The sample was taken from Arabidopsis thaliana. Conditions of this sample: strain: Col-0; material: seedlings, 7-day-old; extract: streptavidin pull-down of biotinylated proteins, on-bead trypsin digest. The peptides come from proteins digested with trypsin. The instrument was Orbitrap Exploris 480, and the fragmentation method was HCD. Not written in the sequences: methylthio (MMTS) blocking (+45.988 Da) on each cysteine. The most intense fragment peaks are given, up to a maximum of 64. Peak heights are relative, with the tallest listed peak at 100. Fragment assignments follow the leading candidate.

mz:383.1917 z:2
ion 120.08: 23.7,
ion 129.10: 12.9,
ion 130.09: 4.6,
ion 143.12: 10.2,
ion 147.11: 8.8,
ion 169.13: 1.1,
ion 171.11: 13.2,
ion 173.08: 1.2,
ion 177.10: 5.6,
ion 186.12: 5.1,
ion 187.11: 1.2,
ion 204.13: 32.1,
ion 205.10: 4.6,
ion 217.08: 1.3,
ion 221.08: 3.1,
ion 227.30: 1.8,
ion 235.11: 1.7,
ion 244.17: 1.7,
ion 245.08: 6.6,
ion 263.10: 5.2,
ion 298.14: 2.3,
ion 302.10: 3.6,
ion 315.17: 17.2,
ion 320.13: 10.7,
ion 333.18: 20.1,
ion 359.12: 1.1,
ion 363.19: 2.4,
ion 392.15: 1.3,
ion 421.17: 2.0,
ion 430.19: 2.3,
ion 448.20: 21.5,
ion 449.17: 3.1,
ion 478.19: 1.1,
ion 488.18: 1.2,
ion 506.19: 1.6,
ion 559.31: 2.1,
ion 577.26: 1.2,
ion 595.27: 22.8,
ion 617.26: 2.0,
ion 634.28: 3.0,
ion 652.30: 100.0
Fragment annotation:
147.11,y(1) +K
204.13,y(2) +G
333.18,y(3) +E
448.20,y(4) +D
595.27,y(5) +F
298.14,y(5) 2+
652.30,y(6) +G
171.11,b(2) +LG
129.10,y(1)-H2O
130.09,y(1)-NH3
186.12,y(2)-H2O
187.11,y(2)-NH3
315.17,y(3)-H2O
430.19,y(4)-H2O
577.26,y(5)-H2O
634.28,y(6)-H2O
143.12,a(2)
177.10,internal-GF-CO
205.10,internal-GF
217.08,internal-DE-CO
235.11,internal-FD-CO
245.08,internal-DE
263.10,internal-FD
302.10,internal-DEG
320.13,internal-GFD
392.15,internal-FDE
449.17,internal-GFDE
120.08,imm F
Candidates, best first: {"LGFDEGK": "firm"}
Observed mass: 764.369 Da